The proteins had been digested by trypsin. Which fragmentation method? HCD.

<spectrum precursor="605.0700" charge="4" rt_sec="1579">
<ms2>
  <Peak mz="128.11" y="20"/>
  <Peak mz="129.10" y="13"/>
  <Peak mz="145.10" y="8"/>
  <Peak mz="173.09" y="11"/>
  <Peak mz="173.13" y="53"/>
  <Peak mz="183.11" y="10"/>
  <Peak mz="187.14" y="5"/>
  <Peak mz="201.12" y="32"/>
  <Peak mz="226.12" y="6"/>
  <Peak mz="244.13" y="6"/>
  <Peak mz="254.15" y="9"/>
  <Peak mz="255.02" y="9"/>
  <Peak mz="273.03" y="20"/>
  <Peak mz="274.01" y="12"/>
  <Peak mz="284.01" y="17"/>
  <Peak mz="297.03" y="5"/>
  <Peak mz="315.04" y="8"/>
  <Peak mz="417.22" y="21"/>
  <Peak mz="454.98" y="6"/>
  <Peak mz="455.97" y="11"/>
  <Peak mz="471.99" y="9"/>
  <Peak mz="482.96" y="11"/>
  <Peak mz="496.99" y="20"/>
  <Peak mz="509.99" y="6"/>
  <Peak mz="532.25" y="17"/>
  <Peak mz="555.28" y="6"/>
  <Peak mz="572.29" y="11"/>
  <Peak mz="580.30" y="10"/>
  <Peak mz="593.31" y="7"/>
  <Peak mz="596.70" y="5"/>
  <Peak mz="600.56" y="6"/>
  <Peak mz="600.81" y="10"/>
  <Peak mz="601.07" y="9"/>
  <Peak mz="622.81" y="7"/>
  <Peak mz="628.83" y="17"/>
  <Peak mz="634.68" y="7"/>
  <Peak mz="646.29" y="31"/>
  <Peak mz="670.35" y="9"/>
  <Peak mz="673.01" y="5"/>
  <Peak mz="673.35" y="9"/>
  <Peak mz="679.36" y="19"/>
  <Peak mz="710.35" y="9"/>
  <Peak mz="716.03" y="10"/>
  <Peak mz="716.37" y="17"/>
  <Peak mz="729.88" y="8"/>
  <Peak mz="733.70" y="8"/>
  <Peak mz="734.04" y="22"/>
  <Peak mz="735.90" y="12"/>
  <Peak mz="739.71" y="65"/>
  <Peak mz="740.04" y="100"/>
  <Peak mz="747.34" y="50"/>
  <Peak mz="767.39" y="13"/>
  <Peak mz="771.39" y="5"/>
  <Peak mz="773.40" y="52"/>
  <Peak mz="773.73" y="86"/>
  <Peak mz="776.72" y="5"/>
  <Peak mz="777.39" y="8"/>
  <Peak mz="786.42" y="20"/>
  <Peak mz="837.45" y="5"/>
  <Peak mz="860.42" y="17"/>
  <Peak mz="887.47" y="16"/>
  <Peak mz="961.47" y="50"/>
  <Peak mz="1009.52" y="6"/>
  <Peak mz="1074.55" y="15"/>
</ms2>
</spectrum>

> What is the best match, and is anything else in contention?
VTAEDKGTGNKNKITITNDQNR
Match confidence: 0.90
Could also be: nothing close

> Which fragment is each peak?
145.10,internal TA-CO
173.09,internal TA
173.13,a2
183.11,b2-H2O
201.12,b2
244.13,internal DK
254.15,b3-H2O
417.22,y3
532.25,y4
580.30,y21^4
593.31,y10-NH3^2
600.56,p-H2O^4
600.81,p-NH3^4
601.07,p-NH3^4 13C
634.68,y17^3
646.29,y5
673.01,y18^3
673.35,y18^3 13C
716.03,y19^3
716.37,y19^3 13C
739.71,y20^3
740.04,y20^3 13C
747.34,y6
773.40,y21^3
773.73,y21^3 13C
860.42,y7
887.47,y16^2
961.47,y8
1074.55,y9